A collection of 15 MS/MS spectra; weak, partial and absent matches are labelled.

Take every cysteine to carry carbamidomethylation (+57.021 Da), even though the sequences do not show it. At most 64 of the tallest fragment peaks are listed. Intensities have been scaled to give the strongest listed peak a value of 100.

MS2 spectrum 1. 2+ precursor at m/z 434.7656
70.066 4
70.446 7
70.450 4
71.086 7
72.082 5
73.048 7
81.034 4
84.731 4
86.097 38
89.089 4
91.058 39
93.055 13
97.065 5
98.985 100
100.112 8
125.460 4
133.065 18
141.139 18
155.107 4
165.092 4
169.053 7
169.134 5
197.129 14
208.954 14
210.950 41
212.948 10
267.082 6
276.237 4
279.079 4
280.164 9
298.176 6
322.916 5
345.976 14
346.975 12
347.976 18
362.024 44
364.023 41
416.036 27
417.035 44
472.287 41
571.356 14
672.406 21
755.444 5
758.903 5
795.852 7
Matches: none found

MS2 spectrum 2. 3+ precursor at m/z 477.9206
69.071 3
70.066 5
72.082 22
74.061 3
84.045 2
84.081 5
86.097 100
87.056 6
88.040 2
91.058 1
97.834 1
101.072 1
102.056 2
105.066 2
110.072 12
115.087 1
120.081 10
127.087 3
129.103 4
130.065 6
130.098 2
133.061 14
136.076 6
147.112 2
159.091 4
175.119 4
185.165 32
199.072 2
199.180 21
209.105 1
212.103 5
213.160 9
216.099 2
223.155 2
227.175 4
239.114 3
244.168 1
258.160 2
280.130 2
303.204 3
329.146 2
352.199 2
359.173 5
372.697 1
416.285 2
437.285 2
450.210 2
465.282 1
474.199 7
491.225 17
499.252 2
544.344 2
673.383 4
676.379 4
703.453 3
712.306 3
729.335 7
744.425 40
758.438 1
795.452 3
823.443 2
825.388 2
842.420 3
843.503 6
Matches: unidentified

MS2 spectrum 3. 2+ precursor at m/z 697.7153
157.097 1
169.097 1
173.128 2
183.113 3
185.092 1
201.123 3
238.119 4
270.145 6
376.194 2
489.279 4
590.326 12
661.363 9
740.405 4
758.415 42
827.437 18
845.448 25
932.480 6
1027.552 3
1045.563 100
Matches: no reliable match

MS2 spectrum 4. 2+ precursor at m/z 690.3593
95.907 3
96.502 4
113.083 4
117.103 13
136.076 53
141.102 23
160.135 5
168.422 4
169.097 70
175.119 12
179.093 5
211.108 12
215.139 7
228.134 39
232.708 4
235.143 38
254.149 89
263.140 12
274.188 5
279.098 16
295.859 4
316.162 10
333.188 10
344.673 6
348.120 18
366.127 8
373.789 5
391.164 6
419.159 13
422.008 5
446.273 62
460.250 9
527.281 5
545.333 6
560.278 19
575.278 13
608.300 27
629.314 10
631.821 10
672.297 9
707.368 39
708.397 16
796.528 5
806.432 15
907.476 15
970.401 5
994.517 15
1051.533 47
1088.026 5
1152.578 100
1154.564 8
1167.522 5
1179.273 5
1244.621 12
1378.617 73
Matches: unknown

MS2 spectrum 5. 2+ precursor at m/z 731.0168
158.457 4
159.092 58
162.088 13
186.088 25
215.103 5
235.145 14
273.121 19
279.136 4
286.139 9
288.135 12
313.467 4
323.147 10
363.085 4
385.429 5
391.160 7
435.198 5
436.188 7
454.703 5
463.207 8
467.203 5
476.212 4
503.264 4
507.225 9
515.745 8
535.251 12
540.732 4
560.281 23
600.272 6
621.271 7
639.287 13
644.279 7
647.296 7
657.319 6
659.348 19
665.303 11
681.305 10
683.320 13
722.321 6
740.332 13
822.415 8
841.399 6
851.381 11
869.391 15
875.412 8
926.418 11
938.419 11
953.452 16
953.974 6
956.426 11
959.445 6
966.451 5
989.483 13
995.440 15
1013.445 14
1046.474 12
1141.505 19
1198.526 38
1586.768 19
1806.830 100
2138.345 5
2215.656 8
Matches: no peptide assigned

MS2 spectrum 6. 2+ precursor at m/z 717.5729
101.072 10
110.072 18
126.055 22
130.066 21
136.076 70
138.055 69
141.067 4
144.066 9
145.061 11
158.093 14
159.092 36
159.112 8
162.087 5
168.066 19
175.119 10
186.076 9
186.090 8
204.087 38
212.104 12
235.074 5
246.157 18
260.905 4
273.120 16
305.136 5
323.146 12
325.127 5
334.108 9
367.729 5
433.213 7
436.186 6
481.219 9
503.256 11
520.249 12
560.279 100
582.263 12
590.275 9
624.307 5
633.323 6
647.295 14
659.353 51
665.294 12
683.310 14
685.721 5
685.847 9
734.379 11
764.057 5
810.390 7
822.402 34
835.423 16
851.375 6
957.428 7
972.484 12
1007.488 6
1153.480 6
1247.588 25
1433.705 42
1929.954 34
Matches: unknown

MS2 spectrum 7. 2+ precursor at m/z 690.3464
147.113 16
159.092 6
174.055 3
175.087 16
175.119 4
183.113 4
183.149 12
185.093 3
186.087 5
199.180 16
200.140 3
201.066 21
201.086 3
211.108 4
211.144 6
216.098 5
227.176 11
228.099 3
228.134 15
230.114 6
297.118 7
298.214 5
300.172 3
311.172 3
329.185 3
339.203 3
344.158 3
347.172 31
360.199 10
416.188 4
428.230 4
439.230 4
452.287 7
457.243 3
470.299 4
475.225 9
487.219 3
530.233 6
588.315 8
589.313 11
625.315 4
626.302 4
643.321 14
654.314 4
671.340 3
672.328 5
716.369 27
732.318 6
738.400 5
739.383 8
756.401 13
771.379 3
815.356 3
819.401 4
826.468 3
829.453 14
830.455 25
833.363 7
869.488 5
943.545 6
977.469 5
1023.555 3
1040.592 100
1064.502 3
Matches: none found

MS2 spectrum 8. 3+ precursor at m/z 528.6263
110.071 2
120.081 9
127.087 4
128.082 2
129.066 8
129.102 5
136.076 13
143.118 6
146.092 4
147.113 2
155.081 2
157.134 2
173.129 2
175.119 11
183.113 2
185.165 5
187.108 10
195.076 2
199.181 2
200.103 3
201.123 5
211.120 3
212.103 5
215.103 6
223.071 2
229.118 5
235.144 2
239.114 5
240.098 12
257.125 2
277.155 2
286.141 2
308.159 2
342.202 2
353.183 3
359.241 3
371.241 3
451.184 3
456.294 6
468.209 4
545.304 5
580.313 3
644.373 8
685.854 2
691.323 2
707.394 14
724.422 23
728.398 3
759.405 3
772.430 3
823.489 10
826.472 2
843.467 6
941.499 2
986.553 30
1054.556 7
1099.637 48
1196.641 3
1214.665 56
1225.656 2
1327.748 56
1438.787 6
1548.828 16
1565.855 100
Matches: no reliable match

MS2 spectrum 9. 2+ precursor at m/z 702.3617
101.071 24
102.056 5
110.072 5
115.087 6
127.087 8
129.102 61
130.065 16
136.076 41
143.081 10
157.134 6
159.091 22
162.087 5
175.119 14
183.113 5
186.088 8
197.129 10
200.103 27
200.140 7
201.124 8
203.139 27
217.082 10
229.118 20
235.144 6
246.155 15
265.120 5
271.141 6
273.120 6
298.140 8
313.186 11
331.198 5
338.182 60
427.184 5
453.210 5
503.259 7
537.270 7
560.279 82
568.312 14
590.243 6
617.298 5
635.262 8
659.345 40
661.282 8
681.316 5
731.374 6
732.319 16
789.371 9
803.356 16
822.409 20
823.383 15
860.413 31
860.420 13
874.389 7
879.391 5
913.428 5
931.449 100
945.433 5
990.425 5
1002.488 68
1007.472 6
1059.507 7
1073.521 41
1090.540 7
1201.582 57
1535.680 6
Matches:
1) AAKPAEYEAAAQIA: high
Mass error: -0.3 ppm; Backbone bonds with an ion: 8 of 13
Fragment ions:
mz,ion
101.071,imm(Q)
102.056,imm(E)
115.087,a2
136.076,imm(Y)
143.081,b2
203.139,y2
271.141,AAQ internal
298.140,PAE internal
313.186,y3-H2O
331.198,y3
537.270,b11(2+)
568.312,b6
590.243,PAEYE internal
661.282,PAEYEA internal
731.374,b7
860.413,b8
931.449,b9
1002.488,b10
1073.521,b11
1201.582,b12

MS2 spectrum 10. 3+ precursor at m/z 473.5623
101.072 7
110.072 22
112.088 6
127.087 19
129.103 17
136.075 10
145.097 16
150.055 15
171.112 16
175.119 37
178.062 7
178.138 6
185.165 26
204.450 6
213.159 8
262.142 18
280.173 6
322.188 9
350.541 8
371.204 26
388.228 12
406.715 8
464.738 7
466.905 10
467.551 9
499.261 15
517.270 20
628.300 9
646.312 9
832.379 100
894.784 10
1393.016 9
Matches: none found

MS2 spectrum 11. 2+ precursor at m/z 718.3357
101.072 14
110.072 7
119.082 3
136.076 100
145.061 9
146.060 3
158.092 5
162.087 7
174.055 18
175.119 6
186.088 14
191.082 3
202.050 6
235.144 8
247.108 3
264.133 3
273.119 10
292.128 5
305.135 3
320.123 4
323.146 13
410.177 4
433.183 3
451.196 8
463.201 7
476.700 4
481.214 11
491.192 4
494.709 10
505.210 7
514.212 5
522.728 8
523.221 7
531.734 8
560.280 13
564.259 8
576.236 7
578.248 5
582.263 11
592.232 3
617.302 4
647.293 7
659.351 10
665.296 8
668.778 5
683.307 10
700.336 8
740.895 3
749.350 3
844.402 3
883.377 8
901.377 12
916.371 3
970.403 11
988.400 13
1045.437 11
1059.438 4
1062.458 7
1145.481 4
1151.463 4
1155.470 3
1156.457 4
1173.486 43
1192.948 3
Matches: no confident match

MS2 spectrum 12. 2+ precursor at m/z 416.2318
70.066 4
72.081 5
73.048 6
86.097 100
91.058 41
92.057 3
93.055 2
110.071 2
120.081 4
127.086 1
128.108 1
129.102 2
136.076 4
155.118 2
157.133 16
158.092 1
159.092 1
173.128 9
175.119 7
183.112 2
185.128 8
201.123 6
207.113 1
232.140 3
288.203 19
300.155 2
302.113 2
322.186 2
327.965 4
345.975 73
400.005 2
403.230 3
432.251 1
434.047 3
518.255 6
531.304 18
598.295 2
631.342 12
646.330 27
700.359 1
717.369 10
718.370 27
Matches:
1) LSIDDLR: fairly high
2) LSLDDLR: very low
Mass error: -0.9 ppm; Backbone bonds with an ion: 6 of 6
Fragment ions for the first candidate:
mz,ion
86.097,imm(L/I)
158.092,y1-NH3
173.128,a2
175.119,y1
183.112,b2-H2O
201.123,b2
288.203,y2
403.230,y3
518.255,y4
631.342,y5
700.359,y6-H2O
718.370,y6

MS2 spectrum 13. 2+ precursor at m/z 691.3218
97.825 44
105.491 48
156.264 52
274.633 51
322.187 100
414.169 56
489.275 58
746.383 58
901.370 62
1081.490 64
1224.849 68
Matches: unknown

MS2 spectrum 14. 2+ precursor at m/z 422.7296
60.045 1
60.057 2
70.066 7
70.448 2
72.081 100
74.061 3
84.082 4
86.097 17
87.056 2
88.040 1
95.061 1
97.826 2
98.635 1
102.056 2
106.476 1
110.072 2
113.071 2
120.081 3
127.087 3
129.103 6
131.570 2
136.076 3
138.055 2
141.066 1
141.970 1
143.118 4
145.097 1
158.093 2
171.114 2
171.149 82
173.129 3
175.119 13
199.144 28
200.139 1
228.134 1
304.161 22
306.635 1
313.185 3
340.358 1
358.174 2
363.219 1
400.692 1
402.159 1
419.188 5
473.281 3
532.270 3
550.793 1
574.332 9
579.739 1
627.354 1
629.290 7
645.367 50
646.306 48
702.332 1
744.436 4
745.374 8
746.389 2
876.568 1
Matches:
1) VVNIDER: fairly high
Mass error: -0.5 ppm; Backbone bonds with an ion: 6 of 6
Fragment ions:
mz,ion
72.081,imm(V)
86.097,imm(L/I)
87.056,imm(N)
88.040,imm(D)
102.056,imm(E)
158.093,y1-NH3
171.149,a2
175.119,y1
199.144,b2
200.139,NI-CO internal
228.134,NI internal
304.161,y2
313.185,b3
402.159,y3-NH3
419.188,y3
532.270,y4
629.290,y5-NH3
646.306,y5
745.374,y6

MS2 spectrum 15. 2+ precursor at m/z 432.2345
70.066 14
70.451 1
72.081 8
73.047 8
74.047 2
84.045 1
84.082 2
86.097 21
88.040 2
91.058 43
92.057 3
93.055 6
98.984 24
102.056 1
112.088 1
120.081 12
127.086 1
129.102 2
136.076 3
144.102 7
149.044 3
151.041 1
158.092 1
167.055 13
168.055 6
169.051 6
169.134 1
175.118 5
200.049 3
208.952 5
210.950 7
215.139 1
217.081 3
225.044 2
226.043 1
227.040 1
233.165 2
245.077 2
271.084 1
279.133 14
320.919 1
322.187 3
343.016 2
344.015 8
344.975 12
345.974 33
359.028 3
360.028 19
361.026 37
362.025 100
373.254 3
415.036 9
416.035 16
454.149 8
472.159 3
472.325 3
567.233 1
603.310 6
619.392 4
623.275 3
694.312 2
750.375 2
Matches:
1) DEFVVVR: low
Fragment ions:
mz,ion
72.081,imm(V)
84.045,imm(E-H2O)
88.040,a1
102.056,imm(E)
112.088,imm(R-NH3)
120.081,imm(F)
158.092,y1-NH3
175.118,y1
217.081,a2
245.077,b2
373.254,y3
472.325,y4
619.392,y5

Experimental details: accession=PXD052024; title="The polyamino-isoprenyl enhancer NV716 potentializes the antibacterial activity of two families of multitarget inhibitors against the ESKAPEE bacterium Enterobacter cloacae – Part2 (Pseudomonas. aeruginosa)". This sample is of Pseudomonas aeruginosa BWHPSA046 origin. Lysate (1 mg/mL) incubated with CyC32yne 200 µM or DMSO overnight; click reaction with desthiobiotin-PEG3-azide; acetone precipitation; streptavidin enrichment; in-gel trypsin digestion; nanoLC-MS/MS on Q Exactive Plus (HCD). Digestion protease: trypsin. Spectra from Q Exactive Plus. Fragment m/z values are singly charged equivalents where a charge could be assigned, and as recorded otherwise.